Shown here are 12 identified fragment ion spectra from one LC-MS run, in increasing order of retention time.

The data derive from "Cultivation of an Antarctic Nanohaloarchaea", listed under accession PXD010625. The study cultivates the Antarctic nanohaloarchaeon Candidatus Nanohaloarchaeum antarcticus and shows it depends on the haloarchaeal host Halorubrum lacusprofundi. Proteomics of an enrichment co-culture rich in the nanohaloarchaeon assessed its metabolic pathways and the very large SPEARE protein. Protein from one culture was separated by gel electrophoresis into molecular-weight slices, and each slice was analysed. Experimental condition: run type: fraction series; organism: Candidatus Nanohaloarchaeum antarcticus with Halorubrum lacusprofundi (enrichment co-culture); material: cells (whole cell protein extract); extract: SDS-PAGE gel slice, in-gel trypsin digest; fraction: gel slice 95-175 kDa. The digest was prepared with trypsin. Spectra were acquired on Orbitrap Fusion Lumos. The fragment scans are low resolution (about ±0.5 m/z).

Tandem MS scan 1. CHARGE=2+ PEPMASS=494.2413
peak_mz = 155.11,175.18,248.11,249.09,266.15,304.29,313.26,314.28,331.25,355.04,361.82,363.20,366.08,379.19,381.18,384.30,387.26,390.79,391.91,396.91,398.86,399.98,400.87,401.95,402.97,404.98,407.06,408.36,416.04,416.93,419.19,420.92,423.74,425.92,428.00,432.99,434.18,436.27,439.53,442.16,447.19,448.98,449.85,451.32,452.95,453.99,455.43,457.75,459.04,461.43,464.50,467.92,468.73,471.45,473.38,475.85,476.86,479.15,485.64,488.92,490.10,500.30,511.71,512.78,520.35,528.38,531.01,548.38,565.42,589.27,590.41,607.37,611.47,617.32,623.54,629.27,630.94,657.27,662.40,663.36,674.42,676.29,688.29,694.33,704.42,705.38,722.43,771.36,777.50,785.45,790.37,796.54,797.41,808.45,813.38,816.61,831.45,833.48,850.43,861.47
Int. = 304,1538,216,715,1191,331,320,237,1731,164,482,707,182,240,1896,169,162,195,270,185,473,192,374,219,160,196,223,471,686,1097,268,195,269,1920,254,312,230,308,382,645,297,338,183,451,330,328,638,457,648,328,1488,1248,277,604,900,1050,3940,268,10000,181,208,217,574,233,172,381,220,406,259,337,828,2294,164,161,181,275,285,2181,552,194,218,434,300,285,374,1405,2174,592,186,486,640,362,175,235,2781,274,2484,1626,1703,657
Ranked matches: {"HQDFERR": "almost certain, 99%"}
Modifications: none; Share of listed intensity explained: 51%; Backbone bonds with an ion: 5 of 6; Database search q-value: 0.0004; Observed mass: 986.468 Da
Fragment ions: [(485.64, "parent-H2O²⁺"), (813.38, "b6"), (607.37, "y4"), (657.27, "b5"), (722.43, "y5"), (425.92, "y6²⁺"), (381.18, "b3"), (331.25, "y2"), (850.43, "y6"), (833.48, "y6-NH3"), (175.18, "y1"), (705.38, "y5-NH3"), (266.15, "b2"), (416.93, "y6-H2O²⁺"), (590.41, "y4-NH3"), (249.09, "b2-NH3"), (363.20, "b3-H2O"), (704.42, "y5-H2O"), (313.26, "y2-H2O"), (248.11, "b2-H2O")]

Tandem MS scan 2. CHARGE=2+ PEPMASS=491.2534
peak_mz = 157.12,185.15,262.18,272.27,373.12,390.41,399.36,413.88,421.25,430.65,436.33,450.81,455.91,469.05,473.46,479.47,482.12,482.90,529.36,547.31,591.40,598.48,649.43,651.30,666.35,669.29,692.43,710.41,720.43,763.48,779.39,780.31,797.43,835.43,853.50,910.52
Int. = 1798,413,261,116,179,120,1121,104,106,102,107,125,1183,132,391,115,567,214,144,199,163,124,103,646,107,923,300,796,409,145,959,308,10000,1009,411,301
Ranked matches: {"AISYREDK": "almost certain, 99%"}
Modifications: none; Share of listed intensity explained: 76%; Backbone bonds with an ion: 6 of 7; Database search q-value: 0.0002; Observed mass: 980.492 Da
Fragment ions: [(797.43, "y6"), (157.12, "a2"), (455.91, "y7²⁺"), (399.36, "y6²⁺"), (835.43, "b7"), (779.39, "y6-H2O"), (710.41, "y5"), (185.15, "b2"), (720.43, "b6"), (910.52, "y7"), (262.18, "y2"), (591.40, "b5")]

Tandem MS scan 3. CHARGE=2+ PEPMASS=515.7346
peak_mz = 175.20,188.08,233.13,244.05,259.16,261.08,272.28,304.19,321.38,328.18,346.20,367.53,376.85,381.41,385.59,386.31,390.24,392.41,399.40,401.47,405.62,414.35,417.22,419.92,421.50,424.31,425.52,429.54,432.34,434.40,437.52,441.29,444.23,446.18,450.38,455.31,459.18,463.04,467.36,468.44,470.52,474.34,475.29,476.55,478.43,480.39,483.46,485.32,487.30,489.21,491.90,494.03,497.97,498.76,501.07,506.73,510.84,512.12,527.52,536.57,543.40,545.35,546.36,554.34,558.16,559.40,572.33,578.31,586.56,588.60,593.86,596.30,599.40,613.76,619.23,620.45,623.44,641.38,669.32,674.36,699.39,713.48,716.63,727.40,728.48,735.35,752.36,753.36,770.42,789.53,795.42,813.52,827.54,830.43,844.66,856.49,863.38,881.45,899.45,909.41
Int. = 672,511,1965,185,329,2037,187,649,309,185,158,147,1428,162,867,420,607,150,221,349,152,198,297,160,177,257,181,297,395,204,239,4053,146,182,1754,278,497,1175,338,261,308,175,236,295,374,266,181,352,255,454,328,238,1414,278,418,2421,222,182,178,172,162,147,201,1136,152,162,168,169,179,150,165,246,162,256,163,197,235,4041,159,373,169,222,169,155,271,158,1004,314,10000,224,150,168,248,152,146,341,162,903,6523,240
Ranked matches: {"MEESLHER": "almost certain, 99%"}
Modifications: none; Share of listed intensity explained: 67%; Backbone bonds with an ion: 7 of 7; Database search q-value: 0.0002; Observed mass: 1029.455 Da
Fragment ions: [(770.42, "y6"), (899.45, "y7"), (441.29, "y3"), (641.38, "y5"), (506.73, "parent-H2O²⁺"), (261.08, "b2"), (233.13, "a2"), (450.38, "y7²⁺"), (376.85, "y6-H2O²⁺"), (554.34, "y4"), (752.36, "y6-H2O"), (881.45, "y7-H2O"), (385.59, "y6²⁺"), (175.20, "y1"), (304.19, "y2"), (390.24, "b3"), (459.18, "b4-H2O"), (856.49, "b7"), (424.31, "y3-NH3"), (623.44, "y5-H2O")]

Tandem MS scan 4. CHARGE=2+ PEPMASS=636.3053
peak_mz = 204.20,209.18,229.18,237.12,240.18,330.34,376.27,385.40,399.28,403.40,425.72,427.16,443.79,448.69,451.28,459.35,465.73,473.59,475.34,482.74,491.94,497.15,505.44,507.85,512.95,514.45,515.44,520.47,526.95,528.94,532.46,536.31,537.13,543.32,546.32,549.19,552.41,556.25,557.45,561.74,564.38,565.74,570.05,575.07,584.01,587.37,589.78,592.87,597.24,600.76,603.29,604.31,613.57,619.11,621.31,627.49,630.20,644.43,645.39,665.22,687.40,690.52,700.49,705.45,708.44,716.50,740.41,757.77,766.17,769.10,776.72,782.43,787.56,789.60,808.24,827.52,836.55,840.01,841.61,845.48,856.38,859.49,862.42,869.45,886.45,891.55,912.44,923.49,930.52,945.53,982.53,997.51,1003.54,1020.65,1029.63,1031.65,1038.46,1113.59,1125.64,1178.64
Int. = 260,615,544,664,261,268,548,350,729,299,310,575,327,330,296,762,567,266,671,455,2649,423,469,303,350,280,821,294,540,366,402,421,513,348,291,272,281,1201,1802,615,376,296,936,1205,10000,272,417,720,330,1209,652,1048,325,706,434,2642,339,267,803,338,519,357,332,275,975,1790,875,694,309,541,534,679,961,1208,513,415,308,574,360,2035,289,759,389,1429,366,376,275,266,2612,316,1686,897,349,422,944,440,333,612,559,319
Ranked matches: {"SAMHEALEQQK": "almost certain, 99%"}
Modifications: none; Share of listed intensity explained: 43%; Backbone bonds with an ion: 9 of 10; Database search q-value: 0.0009; Observed mass: 1270.596 Da
Fragment ions: [(584.01, "y10-H2O²⁺"), (491.94, "y8²⁺"), (627.49, "parent-H2O²⁺"), (845.48, "y7"), (557.45, "y9²⁺"), (716.50, "y6"), (982.53, "y8"), (869.45, "b8"), (556.25, "b5"), (997.51, "b9"), (740.41, "b7"), (645.39, "y5"), (399.28, "a4"), (1113.59, "y9"), (427.16, "b4"), (1125.64, "b10"), (827.52, "y7-H2O"), (532.46, "y4"), (403.40, "y3")]

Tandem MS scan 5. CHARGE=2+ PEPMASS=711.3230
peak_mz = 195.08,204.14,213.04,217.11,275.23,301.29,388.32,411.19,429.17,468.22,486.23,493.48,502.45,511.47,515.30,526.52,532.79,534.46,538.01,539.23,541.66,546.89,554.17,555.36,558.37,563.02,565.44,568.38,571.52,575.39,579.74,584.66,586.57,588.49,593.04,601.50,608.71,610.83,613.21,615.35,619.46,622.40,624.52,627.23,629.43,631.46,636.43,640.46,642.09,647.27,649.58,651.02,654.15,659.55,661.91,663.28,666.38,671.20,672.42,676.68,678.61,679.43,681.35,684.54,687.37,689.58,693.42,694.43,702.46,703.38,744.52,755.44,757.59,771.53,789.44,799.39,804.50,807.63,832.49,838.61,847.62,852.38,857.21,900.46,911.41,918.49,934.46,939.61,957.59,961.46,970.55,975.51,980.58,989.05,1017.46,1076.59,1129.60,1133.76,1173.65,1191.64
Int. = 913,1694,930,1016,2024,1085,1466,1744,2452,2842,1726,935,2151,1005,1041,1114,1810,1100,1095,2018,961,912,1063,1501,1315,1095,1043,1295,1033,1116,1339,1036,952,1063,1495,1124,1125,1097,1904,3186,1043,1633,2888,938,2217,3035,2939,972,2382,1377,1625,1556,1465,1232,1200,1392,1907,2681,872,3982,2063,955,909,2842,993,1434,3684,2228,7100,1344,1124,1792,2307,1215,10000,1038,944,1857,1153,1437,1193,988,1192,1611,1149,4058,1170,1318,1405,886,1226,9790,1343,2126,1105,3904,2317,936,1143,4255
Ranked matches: {"ETDTGESAENIAGK": "almost certain, 99%"}
Modifications: none; Share of listed intensity explained: 29%; Backbone bonds with an ion: 10 of 13; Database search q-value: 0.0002; Observed mass: 1420.631 Da
Fragment ions: [(789.44, "y8"), (975.51, "y10"), (1191.64, "y12"), (918.49, "y9"), (1076.59, "y11"), (615.35, "b6-H2O"), (631.46, "y6"), (429.17, "b4-H2O"), (502.45, "y5"), (275.23, "y3"), (486.23, "b5-H2O"), (204.14, "y2"), (900.46, "y9-H2O"), (388.32, "y4"), (1173.65, "y12-H2O"), (1017.46, "b10-NH3")]

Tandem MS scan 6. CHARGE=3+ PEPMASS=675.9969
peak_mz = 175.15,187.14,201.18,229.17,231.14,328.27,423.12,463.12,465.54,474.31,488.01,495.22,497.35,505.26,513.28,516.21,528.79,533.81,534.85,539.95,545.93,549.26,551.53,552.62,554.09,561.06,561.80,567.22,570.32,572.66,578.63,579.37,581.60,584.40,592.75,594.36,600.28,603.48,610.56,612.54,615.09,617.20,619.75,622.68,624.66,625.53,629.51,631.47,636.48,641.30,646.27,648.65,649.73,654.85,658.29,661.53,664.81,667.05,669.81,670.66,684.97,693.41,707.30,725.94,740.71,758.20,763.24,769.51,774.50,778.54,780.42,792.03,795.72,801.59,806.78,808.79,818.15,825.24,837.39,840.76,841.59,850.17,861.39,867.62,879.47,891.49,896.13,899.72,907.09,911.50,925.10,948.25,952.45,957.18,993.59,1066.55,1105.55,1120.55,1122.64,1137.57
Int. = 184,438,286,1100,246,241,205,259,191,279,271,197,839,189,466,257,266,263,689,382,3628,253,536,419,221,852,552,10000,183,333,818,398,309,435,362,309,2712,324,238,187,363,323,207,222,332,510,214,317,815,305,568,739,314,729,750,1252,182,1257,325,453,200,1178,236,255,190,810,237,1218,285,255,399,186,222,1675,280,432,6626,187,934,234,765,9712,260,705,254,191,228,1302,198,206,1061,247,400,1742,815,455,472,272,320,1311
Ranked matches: {"IDVPSEHM(ox)GAASGEIQGRR": "almost certain, 99%"}
Modifications: oxidation on M8; Share of listed intensity explained: 38%; Backbone bonds with an ion: 9 of 18; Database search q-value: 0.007; Observed mass: 2024.969 Da
Fragment ions: [(567.22, "y16³⁺"), (850.17, "y16²⁺"), (957.18, "y18²⁺"), (801.59, "y15²⁺"), (899.72, "y17²⁺"), (693.41, "y13²⁺"), (229.17, "b2"), (925.10, "b8"), (758.20, "y6"), (624.66, "y12²⁺"), (516.21, "y4")]

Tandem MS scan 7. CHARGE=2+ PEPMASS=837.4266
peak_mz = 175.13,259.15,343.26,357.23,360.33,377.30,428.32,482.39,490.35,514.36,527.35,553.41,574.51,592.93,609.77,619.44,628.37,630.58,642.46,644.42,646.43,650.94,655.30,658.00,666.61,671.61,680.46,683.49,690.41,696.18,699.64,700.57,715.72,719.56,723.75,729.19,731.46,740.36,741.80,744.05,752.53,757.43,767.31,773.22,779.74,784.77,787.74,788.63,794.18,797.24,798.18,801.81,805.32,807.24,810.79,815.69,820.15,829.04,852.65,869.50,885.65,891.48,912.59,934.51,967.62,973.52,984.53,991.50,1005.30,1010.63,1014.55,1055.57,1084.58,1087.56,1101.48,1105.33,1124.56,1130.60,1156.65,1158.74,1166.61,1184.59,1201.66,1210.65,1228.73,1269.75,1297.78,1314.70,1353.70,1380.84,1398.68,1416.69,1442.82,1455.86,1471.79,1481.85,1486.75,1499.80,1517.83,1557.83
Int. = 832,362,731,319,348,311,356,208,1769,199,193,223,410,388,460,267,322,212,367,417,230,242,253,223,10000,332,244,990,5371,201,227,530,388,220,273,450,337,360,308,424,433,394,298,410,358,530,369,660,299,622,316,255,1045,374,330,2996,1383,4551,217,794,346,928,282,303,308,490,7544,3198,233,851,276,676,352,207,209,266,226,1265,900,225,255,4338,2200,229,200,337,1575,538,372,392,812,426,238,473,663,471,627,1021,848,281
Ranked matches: {"VAGDIARGEDAELTTR": "almost certain, 99%"}
Modifications: none; Share of listed intensity explained: 62%; Backbone bonds with an ion: 11 of 15; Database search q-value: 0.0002; Observed mass: 1672.839 Da
Fragment ions: [(666.61, "y12²⁺"), (984.53, "b10"), (690.41, "y6"), (1184.59, "b12"), (991.50, "y9"), (1201.66, "y11-NH3"), (490.35, "y4"), (1297.78, "b13"), (1130.60, "y10-NH3"), (805.32, "y7"), (1499.80, "b15"), (683.49, "b7"), (1156.65, "a12"), (175.13, "y1"), (1398.68, "b14"), (869.50, "b9"), (343.26, "b4"), (1055.57, "b11"), (1471.79, "a15"), (1486.75, "y14-NH3"), (1314.70, "y12-NH3"), (973.52, "y9-H2O"), (1481.85, "b15-H2O"), (259.15, "y2-NH3"), (740.36, "b8"), (428.32, "a5"), (360.33, "y3-NH3"), (377.30, "y3"), (934.51, "y8"), (1557.83, "y15-NH3"), (619.44, "y5"), (1166.61, "b12-H2O"), (527.35, "b6")]

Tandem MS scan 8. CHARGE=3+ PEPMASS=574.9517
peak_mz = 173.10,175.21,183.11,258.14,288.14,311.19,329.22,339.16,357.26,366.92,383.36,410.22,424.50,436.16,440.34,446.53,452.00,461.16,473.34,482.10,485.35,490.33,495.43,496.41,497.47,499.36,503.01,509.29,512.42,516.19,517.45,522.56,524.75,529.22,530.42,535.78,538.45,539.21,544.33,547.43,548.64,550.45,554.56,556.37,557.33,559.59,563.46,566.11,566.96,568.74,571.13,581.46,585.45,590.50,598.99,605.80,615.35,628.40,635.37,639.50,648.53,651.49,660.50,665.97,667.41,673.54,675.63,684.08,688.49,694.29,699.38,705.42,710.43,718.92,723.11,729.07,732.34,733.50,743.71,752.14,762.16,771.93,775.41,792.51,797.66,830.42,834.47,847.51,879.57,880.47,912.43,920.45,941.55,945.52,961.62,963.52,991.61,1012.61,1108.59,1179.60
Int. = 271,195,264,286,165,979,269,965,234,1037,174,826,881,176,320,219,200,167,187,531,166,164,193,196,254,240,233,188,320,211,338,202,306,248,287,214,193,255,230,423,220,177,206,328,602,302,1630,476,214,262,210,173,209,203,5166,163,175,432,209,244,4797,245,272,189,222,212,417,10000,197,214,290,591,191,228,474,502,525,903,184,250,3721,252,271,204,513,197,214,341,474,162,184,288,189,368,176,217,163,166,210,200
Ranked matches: {"EAGVAVAYDDSGSIGRR": "almost certain, 99%"}
Modifications: none; Share of listed intensity explained: 59%; Backbone bonds with an ion: 8 of 16; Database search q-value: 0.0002; Observed mass: 1721.833 Da
Fragment ions: [(684.08, "y13²⁺"), (598.99, "y11²⁺"), (648.53, "y12²⁺"), (762.16, "y15²⁺"), (563.46, "y10²⁺"), (366.92, "y7²⁺"), (339.16, "b4-H2O"), (733.50, "y14²⁺"), (424.50, "y8²⁺"), (410.22, "b5-H2O"), (732.34, "y7"), (847.51, "y8"), (258.14, "b3"), (173.10, "a2"), (183.11, "b2-H2O"), (357.26, "b4")]

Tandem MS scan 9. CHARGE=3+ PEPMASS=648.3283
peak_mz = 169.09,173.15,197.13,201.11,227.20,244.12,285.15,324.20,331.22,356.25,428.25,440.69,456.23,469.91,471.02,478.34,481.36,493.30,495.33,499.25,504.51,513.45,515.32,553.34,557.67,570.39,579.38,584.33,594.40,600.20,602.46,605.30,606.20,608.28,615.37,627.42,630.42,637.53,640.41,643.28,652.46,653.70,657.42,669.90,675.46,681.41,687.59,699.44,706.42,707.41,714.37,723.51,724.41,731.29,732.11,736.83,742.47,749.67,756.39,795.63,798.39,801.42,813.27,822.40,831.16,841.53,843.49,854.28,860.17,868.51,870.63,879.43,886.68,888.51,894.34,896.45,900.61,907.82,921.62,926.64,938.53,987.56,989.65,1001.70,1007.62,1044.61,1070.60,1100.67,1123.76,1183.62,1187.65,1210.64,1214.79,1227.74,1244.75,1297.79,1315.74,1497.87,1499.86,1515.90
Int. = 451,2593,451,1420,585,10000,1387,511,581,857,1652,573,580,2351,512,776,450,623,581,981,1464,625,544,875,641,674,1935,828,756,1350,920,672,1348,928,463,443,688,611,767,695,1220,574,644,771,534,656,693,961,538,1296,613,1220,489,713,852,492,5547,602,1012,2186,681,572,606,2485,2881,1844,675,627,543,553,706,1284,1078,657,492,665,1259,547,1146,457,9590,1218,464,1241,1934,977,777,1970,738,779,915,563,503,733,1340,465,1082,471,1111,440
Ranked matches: {"SITGSALKEGGVSGPSSPSPQ": "almost certain, 99%"}
Modifications: none; Share of listed intensity explained: 29%; Backbone bonds with an ion: 11 of 20; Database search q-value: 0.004; Observed mass: 1941.963 Da
Fragment ions: [(244.12, "y2"), (173.15, "a2"), (1100.67, "b12"), (841.53, "b19-H2O²⁺"), (428.25, "y4"), (201.11, "b2"), (1244.75, "b14"), (1001.70, "b11"), (756.39, "y8"), (499.25, "b6-H2O"), (699.44, "y7"), (602.46, "y6"), (1187.65, "b13"), (584.33, "y6-H2O"), (594.40, "b13²⁺"), (630.42, "b7"), (843.49, "y9"), (681.41, "y7-H2O"), (657.42, "y14²⁺"), (227.20, "y2-NH3"), (331.22, "y3"), (515.32, "y5"), (1515.90, "b17")]

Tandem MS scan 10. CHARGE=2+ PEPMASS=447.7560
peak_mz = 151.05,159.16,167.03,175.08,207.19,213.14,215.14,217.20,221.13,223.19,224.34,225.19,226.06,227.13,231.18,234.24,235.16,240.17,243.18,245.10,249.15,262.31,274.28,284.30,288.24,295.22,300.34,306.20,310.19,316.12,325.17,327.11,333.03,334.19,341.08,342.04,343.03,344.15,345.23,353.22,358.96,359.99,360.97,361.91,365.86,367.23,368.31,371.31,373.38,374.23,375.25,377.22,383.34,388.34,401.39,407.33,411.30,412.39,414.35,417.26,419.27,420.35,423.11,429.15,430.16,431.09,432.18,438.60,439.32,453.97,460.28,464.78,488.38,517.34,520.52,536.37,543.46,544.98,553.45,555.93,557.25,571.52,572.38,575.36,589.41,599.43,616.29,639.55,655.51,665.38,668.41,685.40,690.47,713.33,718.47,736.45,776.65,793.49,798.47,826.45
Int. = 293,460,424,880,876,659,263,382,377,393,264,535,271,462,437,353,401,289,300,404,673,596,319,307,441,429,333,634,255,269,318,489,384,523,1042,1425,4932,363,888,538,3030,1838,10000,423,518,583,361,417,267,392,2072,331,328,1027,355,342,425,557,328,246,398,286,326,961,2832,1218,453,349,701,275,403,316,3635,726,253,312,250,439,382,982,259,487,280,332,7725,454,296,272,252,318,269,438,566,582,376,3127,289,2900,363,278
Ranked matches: {"TGFTLLSR": "almost certain, 99%"}
Modifications: none; Share of listed intensity explained: 28%; Backbone bonds with an ion: 6 of 7; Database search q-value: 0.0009; Observed mass: 893.497 Da
Fragment ions: [(589.41, "y5"), (488.38, "y4"), (736.45, "y6"), (793.49, "y7"), (375.25, "y3"), (388.34, "y7-H2O²⁺"), (175.08, "y1"), (306.20, "b3"), (159.16, "b2"), (288.24, "b3-H2O"), (718.47, "y6-H2O")]

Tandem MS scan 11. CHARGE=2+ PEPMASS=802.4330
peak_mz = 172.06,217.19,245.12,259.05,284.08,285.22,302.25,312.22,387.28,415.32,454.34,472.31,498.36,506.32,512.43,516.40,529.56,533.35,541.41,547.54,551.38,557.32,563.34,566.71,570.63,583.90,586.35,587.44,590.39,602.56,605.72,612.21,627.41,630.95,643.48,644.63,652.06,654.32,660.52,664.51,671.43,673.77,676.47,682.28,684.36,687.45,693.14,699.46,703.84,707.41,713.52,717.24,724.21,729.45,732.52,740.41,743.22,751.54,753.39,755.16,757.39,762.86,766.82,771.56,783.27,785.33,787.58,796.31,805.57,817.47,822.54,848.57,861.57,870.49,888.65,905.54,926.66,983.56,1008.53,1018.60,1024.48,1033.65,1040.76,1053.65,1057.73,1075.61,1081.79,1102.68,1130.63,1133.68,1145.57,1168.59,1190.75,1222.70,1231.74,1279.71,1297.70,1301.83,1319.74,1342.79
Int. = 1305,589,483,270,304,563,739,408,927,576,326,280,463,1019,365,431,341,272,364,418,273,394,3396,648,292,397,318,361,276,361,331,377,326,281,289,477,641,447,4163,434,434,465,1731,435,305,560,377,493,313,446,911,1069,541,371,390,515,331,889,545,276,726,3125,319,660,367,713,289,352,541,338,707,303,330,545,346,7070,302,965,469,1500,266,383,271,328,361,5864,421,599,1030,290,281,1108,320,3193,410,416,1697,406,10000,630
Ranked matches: {"GNLPFGITQIGPAYR": "almost certain, 99%"}
Modifications: none; Share of listed intensity explained: 50%; Backbone bonds with an ion: 9 of 14; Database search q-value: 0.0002; Observed mass: 1602.851 Da
Fragment ions: [(1319.74, "y12"), (905.54, "y8"), (1075.61, "y10"), (660.52, "y12²⁺"), (563.34, "y5"), (1222.70, "y11"), (676.47, "y6"), (1018.60, "y9"), (172.06, "b2"), (717.24, "y13²⁺"), (506.32, "y4"), (285.22, "b3"), (699.46, "b7"), (671.43, "a7"), (1301.83, "y12-H2O"), (586.35, "b6")]

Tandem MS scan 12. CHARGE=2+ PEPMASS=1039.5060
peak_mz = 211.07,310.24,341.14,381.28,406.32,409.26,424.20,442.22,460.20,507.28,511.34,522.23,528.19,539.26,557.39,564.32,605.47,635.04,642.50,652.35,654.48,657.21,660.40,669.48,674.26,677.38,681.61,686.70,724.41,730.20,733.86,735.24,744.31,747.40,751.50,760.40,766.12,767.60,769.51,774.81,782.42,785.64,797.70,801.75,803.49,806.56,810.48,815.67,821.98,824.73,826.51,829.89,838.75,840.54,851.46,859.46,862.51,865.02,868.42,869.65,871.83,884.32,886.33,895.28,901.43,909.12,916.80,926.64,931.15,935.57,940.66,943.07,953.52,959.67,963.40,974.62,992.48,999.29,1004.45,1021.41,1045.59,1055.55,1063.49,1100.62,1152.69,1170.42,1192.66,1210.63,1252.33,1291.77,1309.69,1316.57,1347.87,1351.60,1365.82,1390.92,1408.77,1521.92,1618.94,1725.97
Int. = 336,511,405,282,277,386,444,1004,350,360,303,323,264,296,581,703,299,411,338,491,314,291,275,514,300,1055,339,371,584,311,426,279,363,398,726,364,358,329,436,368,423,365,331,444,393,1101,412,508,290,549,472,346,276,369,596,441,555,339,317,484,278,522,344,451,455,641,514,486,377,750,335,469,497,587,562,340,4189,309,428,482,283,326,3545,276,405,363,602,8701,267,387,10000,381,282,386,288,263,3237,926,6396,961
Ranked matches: {"ENDTPLVVFAGEELGTGSSR": "almost certain, 99%"}
Modifications: none; Share of listed intensity explained: 63%; Backbone bonds with an ion: 13 of 19; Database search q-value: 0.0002; Observed mass: 2076.997 Da
Fragment ions: [(1309.69, "y13"), (1210.63, "y12"), (1618.94, "y16"), (992.48, "y10"), (1063.49, "y11"), (1408.77, "y14"), (806.56, "y8"), (677.38, "y7"), (442.22, "b4-H2O"), (1521.92, "y15"), (935.57, "y9"), (751.50, "b7-H2O"), (564.32, "y6"), (1192.66, "y12-H2O"), (851.46, "b8-NH3"), (557.39, "b5"), (652.35, "b6-H2O"), (769.51, "b7"), (341.14, "b3-H2O"), (1291.77, "y13-H2O"), (840.54, "a8"), (507.28, "y5"), (460.20, "b4"), (868.42, "b8"), (539.26, "b5-H2O"), (1045.59, "y11-H2O"), (406.32, "y4"), (660.40, "y7-NH3")]